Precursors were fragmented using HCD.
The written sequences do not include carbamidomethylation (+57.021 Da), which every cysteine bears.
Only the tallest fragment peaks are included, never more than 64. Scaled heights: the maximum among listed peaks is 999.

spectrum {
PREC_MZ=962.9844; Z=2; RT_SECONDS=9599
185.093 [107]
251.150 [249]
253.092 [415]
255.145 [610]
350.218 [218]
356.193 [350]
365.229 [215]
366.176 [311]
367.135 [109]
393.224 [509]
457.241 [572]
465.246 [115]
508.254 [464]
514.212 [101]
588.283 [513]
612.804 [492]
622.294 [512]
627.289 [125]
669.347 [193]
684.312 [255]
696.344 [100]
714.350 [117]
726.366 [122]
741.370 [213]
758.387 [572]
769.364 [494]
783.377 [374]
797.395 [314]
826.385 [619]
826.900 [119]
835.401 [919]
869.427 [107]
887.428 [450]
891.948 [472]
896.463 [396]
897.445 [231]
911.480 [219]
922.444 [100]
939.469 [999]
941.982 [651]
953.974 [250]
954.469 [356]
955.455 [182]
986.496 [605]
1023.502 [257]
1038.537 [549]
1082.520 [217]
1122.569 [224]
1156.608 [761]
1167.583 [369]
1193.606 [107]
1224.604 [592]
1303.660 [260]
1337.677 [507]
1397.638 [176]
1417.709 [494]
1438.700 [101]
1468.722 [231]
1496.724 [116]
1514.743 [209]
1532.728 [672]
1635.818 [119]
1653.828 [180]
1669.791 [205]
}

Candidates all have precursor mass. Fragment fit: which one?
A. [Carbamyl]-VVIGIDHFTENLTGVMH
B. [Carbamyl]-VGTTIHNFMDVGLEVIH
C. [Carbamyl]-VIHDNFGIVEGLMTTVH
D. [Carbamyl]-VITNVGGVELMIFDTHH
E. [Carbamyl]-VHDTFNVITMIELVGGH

Answer: C, [Carbamyl]-VIHDNFGIVEGLMTTVH. The b and y ion matches total 1 for A, 1 for B, 27 for C, 5 for D and 1 for E.

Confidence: secure, 99%
Interpreted peaks:
| m/z | ion |
|---|---|
| 251.150 | internal IH |
| 253.092 | internal HD |
| 255.145 | y2 |
| 356.193 | y3 |
| 365.229 | a3 |
| 366.176 | internal IHD |
| 367.135 | internal HDN |
| 393.224 | b3 |
| 457.241 | y4 |
| 508.254 | b4 |
| 588.283 | y5 |
| 612.804 | b11^2 |
| 622.294 | b5 |
| 669.347 | b12^2 |
| 741.370 | a6 |
| 758.387 | y7 |
| 769.364 | b6 |
| 826.385 | b7 |
| 826.900 | b15-18^2 |
| 835.401 | y15^2 |
| 869.427 | y8-18 |
| 887.428 | y8 |
| 891.948 | y16^2 |
| 911.480 | a8 |
| 922.444 | b8-17 |
| 939.469 | b8 |
| 953.974 | p-18^2 |
| 954.469 | p-17^2 |
| 986.496 | y9 |
| 1038.537 | b9 |
| 1156.608 | y11 |
| 1167.583 | b10 |
| 1224.604 | b11 |
| 1303.660 | y12 |
| 1337.677 | b12 |
| 1417.709 | y13 |
| 1468.722 | b13 |
| 1514.743 | y14-18 |
| 1532.728 | y14 |
| 1669.791 | y15 |